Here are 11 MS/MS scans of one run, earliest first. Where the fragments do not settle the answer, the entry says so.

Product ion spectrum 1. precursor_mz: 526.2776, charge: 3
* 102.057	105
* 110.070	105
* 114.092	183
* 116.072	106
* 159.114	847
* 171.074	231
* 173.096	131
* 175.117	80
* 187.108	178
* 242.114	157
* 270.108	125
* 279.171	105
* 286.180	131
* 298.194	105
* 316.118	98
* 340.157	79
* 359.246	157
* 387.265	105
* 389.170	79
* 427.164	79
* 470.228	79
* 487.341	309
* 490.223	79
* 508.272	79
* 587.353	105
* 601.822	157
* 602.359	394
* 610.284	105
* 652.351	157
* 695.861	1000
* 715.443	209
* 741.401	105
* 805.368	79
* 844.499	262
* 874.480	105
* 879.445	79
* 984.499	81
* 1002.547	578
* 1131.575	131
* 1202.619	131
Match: SVSTAEGTELDAIRK [confident]
Chemical formula: C65H113N19O26
Precursor error: +0.4 ppm
Matched intensity: 57%
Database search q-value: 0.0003
Peaks accounted for: {"y(13) 2+": 695.861, "a(2)": 159.114, "y(9)": 1002.547, "y(5)": 602.359, "y(4)": 487.341, "y(7)": 844.499, "y(6)": 715.443, "b(2)": 187.108, "y(11) 2+": 601.822, "y(12) 2+": 652.351, "y(11)": 1202.619}

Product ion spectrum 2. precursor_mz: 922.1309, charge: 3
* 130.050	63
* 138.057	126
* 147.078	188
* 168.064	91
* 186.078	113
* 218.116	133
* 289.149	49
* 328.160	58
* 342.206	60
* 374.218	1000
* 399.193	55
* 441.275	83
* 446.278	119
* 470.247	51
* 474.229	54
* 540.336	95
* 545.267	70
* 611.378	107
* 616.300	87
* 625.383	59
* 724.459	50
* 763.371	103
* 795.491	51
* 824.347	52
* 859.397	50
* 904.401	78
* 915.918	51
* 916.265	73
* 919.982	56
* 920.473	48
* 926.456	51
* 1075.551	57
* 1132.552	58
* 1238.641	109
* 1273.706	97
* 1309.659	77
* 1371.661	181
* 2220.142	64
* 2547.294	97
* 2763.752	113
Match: LVEVVAIANAVSGNKDEEYFAANAAAQ [confident]
Chemical formula: C121H190N32O42
Precursor error: -0.2 ppm
Matched intensity: 40%
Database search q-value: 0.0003
Peaks accounted for: {"y(1)": 147.078, "y(2)": 218.116, "b(24) 2+": 1238.641, "b(6)": 611.378, "y(8)": 763.371, "b(25)": 2547.294, "b(5)": 540.336, "y(7)": 616.300, "b(4)": 441.275, "b(26) 2+": 1309.659, "y(6)": 545.267, "b(21)": 2220.142, "y(1)-NH3": 130.050, "b(3)": 342.206, "int(AANA)": 328.160, "b(18) 2+": 919.982, "y(5)": 474.229, "b(8)": 795.491, "b(7)": 724.459, "y(3)": 289.149}

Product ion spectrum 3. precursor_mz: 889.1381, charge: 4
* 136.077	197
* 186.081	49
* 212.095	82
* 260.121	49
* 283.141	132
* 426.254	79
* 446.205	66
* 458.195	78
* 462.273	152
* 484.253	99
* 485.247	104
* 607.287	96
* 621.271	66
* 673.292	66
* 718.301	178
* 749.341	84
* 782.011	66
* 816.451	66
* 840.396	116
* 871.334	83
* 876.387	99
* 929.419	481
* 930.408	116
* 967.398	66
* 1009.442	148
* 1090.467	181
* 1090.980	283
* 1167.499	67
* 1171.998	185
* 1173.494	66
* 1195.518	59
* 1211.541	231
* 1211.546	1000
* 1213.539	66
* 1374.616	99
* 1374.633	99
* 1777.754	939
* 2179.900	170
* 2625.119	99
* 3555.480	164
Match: AHSSPPRGPSY(ph)NPSTGGTANYYPNAPNPYTSNH [unlikely] or AHSS(ph)PPRGPSYNPSTGGTANYYPNAPNPYTSNH [unlikely]
The fragments leave the site open.
Peaks accounted for for the leading candidate: {"y(11)": 1211.546, "y(8)": 929.419, "imm. Y": 136.077, "b(22) 2+": 1171.998, "b(21) 2+": 1090.467, "b(21)": 2179.900, "int(PNA)": 283.141, "y(12)": 1374.616, "b(25)": 2625.119, "y(4)": 458.195, "int(YPNA)": 446.205, "y(5)": 621.271}

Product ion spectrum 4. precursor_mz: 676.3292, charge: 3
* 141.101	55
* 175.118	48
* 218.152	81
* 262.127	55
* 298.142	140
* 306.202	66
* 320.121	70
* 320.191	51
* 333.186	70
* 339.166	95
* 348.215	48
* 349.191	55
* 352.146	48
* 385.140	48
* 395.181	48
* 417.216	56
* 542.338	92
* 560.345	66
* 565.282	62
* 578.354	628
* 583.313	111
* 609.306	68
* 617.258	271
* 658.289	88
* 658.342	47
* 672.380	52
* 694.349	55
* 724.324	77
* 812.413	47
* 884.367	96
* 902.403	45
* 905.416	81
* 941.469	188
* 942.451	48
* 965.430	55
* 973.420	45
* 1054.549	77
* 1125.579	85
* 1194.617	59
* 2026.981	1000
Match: PAEFGDPTSAITEQHIDAK [probable]
Chemical formula: C88H135N23O32
Precursor error: +0.7 ppm
Matched intensity: 55%
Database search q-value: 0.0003
Peaks accounted for: {"precursor": 2026.981, "b(6)": 617.258, "y(8)": 941.469, "b(3)": 298.142, "y(5)": 583.313, "b(9)-H2O": 884.367, "y(10)": 1125.579, "y(2)": 218.152, "b(17) 2+": 905.416, "y(9)": 1054.549, "int(FGD)": 320.121, "y(11)-H2O": 1194.617, "a(2)": 141.101, "y(6)-NH3": 694.349, "b(9)": 902.403, "b(10)": 973.420}

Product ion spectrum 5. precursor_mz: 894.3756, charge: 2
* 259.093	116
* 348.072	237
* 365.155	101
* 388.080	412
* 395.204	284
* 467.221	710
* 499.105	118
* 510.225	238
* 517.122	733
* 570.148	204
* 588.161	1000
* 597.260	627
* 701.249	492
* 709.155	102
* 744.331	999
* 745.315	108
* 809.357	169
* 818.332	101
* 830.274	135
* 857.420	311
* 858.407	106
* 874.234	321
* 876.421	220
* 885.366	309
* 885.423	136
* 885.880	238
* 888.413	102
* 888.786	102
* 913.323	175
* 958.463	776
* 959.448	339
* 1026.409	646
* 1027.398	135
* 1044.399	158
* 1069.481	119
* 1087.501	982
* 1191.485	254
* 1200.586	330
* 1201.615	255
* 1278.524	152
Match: C(pyrocam)DEEALETLFSDYGR [likely]
Peaks accounted for: {"b(5)": 588.161, "y(6)": 744.331, "y(9)": 1087.501, "y(8)": 958.463, "b(4)": 517.122, "b(9)-H2O": 1026.409, "y(5)": 597.260, "b(6)": 701.249, "b(3)": 388.080, "y(10)": 1200.586, "y(7)": 857.420, "precursor-H2O 2+": 885.366, "y(3)": 395.204, "b(10)": 1191.485, "y(4)": 510.225, "b(5)-H2O": 570.148, "b(8)-H2O": 913.323, "b(11)": 1278.524, "b(7)": 830.274, "y(9)-H2O": 1069.481, "b(4)-H2O": 499.105, "int(EE)": 259.093}

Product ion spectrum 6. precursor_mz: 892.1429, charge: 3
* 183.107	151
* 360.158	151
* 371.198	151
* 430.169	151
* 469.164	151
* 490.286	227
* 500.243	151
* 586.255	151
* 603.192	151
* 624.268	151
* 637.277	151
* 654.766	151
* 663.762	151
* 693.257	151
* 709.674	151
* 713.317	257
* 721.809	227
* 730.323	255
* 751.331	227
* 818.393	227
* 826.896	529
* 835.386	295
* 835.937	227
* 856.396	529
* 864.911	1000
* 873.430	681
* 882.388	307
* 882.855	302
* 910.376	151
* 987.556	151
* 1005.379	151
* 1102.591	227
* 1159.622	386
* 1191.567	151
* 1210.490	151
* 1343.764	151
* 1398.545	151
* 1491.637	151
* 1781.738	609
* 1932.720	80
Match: FRPEIEGLGSMLALGDVLDVATIEK with an M+1 precursor [possible]
Peaks accounted for: {"y(11)": 1159.622, "y(4)": 490.286, "y(10)": 1102.591, "y(9)": 987.556, "y(13)": 1343.764}

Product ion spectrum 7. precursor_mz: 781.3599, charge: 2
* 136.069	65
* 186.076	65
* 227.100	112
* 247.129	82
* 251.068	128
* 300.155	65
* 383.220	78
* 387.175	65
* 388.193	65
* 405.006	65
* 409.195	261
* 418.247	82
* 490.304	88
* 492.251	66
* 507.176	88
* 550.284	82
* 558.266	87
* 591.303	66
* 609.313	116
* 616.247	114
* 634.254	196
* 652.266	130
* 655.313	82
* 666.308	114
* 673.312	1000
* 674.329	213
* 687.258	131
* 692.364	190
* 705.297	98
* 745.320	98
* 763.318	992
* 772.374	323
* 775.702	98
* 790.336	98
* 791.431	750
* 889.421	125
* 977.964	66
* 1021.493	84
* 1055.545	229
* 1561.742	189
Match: S(ph)LPEPSVVPANGSLD [likely] or SLPEPS(ph)VVPANGSLD [unlikely]
The fragments leave the site open.
Peaks accounted for for the leading candidate: {"y(7)": 673.312, "b(8)-H3PO4": 791.431, "y(8)": 772.374, "y(11)": 1055.545, "b(7)-H3PO4": 692.364, "b(8)": 889.421, "int(PE)": 227.100, "b(7)": 790.336, "b(4)": 507.176, "y(2)": 247.129, "y(7)-H2O": 655.313}

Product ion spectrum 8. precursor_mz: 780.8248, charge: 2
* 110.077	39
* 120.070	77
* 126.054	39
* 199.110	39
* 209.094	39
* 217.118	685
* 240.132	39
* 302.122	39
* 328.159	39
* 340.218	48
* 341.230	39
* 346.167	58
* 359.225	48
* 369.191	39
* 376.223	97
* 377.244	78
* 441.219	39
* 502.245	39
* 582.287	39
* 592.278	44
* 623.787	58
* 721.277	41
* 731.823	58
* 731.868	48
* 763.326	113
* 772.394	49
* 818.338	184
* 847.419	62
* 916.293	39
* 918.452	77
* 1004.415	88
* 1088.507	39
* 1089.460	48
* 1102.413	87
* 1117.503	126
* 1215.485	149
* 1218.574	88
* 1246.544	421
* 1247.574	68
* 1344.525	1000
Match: S(ph)FSDRQDWLEPT [possible] or SFS(ph)DRQDWLEPT [unlikely]
The fragments leave the site open.
Peaks accounted for for the leading candidate: {"b(10)": 1344.525, "y(2)": 217.118, "b(10)-H3PO4": 1246.544, "b(7)-H3PO4": 818.338, "b(9)": 1215.485, "b(9)-H3PO4": 1117.503, "b(8)-H3PO4": 1004.415, "b(8)": 1102.413, "precursor-H3PO4 2+": 731.823, "y(3)": 346.167, "y(10) 2+": 623.787, "y(2)-H2O": 199.110}

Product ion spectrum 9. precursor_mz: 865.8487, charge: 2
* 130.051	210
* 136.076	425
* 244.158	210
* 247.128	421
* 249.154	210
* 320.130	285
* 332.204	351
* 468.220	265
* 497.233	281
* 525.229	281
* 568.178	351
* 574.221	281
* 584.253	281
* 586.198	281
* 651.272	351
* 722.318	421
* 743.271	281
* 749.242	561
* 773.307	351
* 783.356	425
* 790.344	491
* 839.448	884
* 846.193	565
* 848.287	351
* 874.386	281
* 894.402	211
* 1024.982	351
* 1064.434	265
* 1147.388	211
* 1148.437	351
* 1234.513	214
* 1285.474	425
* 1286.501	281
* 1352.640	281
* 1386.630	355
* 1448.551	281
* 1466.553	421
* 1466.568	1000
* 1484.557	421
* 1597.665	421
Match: S(ph)PYSAYAQQASSYLD [likely] or SPYS(ph)AYAQQASSYLD [unlikely]
The fragments leave the site open.
Peaks accounted for for the leading candidate: {"b(13)-H2O": 1466.568, "b(6)": 749.242, "imm. Y": 136.076, "y(7)": 783.356, "y(2)": 247.128, "b(7)-H3PO4": 722.318, "b(13)": 1484.557, "b(14)": 1597.665, "b(5)-H2O": 568.178, "b(6)-H3PO4": 651.272, "y(4)": 497.233, "y(5)": 584.253, "b(5)": 586.198}

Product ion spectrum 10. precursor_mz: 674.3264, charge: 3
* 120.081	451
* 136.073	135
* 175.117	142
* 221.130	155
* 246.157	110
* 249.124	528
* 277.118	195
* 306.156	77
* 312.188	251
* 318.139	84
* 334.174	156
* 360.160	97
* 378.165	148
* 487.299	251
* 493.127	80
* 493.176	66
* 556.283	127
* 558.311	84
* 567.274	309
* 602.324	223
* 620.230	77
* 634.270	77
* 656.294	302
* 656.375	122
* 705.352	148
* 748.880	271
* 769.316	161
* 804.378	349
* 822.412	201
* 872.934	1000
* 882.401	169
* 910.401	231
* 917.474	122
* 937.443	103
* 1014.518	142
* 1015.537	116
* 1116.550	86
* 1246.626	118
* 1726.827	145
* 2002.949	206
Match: none found

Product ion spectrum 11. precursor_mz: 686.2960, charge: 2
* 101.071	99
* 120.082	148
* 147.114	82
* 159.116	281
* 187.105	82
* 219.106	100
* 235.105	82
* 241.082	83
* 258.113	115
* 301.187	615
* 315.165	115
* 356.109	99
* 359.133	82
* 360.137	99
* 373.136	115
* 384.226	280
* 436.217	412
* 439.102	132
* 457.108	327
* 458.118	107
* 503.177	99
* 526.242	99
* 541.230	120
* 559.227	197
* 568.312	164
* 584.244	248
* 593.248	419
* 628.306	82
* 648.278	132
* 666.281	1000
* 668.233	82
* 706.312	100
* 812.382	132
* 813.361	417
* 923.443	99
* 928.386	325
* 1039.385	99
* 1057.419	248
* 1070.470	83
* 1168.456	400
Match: SVQEDFPST(ph)PGK [probable]
Chemical formula: C56H87N14O24P
Precursor error: +1.4 ppm
Matched intensity: 71%
Peaks accounted for: {"y(6)": 666.281, "y(3)": 301.187, "y(10) 2+": 593.248, "y(7)": 813.361, "b(10)": 1168.456, "y(8)": 928.386, "a(2)": 159.116, "y(4)-H3PO4": 384.226, "y(10)-H2O 2+": 584.244, "y(9)": 1057.419, "b(5)": 559.227, "y(6)-H3PO4": 568.312, "imm. F": 120.082, "y(6)-H2O": 648.278, "b(5)-H2O": 541.230, "b(3)": 315.165, "int(QED)": 373.136, "b(6)": 706.312, "imm. Q": 101.071, "b(10)-H3PO4": 1070.470, "b(2)": 187.105, "y(1)": 147.114}

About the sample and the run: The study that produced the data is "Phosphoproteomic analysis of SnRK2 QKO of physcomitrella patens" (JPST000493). The sample: organism: Physcomitrella patens. Cleavage enzyme: trypsin. The experiment used TripleTOF 5600 as its mass spectrometer.